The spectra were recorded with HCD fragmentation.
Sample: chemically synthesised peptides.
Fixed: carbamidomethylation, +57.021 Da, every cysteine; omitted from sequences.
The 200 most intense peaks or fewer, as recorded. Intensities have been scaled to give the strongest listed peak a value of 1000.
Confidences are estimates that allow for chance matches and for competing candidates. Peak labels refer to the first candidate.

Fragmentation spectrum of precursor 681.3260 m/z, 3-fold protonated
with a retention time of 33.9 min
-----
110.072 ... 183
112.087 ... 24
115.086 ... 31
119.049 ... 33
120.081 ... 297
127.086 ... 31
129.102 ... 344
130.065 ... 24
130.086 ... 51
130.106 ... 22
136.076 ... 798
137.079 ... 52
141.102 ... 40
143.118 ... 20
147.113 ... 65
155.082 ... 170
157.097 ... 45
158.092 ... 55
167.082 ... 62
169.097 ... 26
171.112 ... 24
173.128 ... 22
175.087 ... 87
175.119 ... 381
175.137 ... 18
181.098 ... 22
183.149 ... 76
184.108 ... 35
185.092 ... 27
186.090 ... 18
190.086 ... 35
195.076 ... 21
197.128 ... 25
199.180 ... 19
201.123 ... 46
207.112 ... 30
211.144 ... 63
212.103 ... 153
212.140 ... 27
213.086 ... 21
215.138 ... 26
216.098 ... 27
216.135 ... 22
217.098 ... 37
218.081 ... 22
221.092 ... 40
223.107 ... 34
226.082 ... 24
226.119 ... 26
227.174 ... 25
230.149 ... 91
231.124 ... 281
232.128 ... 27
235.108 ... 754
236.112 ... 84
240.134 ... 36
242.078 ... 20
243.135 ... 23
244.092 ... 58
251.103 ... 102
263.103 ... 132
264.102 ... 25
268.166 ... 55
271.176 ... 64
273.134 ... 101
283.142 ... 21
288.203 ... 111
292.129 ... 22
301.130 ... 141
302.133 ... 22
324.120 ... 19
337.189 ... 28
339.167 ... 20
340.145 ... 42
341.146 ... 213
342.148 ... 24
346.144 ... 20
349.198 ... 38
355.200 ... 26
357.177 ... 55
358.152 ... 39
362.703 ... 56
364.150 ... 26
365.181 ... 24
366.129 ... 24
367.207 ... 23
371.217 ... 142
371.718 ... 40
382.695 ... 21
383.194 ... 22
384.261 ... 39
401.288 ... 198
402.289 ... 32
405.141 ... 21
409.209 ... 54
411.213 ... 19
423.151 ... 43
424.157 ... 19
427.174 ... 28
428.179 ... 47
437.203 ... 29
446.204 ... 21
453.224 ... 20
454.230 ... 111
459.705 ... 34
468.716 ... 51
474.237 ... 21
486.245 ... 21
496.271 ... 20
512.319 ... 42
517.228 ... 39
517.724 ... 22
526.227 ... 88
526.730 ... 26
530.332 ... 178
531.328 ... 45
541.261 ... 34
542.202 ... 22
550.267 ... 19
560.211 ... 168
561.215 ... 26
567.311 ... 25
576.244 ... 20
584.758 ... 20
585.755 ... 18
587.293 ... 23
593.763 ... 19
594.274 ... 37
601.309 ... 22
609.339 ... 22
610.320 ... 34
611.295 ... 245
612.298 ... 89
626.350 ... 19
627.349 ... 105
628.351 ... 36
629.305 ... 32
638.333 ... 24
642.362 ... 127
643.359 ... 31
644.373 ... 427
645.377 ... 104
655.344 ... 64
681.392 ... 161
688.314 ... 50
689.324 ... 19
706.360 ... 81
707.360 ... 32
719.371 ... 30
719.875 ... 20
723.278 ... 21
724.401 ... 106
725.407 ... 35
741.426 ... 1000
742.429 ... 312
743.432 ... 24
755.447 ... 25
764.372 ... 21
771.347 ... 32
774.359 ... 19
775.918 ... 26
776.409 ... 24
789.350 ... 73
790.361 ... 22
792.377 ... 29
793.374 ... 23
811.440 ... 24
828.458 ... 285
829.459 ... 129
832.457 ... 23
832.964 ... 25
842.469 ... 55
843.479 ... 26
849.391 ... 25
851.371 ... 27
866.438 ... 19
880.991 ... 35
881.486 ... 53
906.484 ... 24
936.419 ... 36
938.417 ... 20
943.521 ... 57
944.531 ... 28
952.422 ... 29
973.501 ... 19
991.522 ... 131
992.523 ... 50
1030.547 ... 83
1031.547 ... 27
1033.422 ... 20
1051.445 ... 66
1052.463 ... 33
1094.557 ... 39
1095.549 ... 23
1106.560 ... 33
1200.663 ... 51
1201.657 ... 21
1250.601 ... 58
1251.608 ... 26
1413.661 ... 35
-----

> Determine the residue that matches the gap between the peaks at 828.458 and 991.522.
The two peaks differ by 163.064; this matches tyrosine (Y), residue mass 163.063.

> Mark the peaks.
175.119 y1, 288.203 y2, 401.288 y3, 530.332 y4, 644.373 y5, 741.426 y6, 371.217 y6²⁺, 828.458 y7, 991.522 y8, 1250.601 y11, 1413.661 y12, 263.103 b2, 364.150 b3, 629.305 b5, 849.391 b7, 936.419 b8, 468.716 b8²⁺, 1051.445 b9, 526.227 b9²⁺, 158.092 y1-NH3, 271.176 y2-NH3, 384.261 y3-NH3, 512.319 y4-H2O, 627.349 y5-NH3, 724.401 y6-NH3, 362.703 y6-NH3²⁺, 346.144 b3-H2O, 474.237 b4-H2O, 611.295 b5-H2O, 774.359 b6-H2O, 459.705 b8-H2O²⁺, 517.228 b9-H2O²⁺, 235.108 a2, 601.309 a5, 157.097 int(SP-CO), 167.082 int(SP-H2O), 184.108 int(PN-CO), 185.092 int(SP), 199.180 int(LL-CO), 212.103 int(PN), 212.140 int(TK-H2O), 215.138 int(EL-CO), 216.098 int(NE-CO), 221.092 int(YG), 223.107 int(YS-CO), 226.082 int(NE-H2O), 227.174 int(LL), 230.149 int(TK), 243.135 int(EL), 244.092 int(NE), 251.103 int(YS), 273.134 int(HY-CO), 301.130 int(HY), 339.167 int(NEL-H2O), 341.146 int(PNE), 349.198 int(TKH-H2O), 357.177 int(NEL), 358.152 int(HYG), 366.129 int(SDY), 367.207 int(TKH), 423.151 int(YGSD), 428.179 int(SPNE), 454.230 int(PNEL), 486.245 int(KHYG), 567.311 int(PNELL), 110.072 imm(H), 112.087 imm(R-NH3), 120.081 imm(F), 136.076 imm(Y), 137.079 imm(Y)+i, 236.112 a2+i, 302.133 int(HY)+i, 342.148 int(PNE)+i, 371.718 y6²⁺+i, 402.289 y3+i, 424.157 int(YGSD)+i, 526.730 b9²⁺+i, 612.298 b5-H2O+i, 628.351 y5-NH3+i, 645.377 y5+i, 725.407 y6-NH3+i, 742.429 y6+i, 743.432 y6+2i, 829.459 y7+i, 992.523 y8+i, 1251.608 y11+i

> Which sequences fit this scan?
DFTKHYGSDYSPNELLR (99%)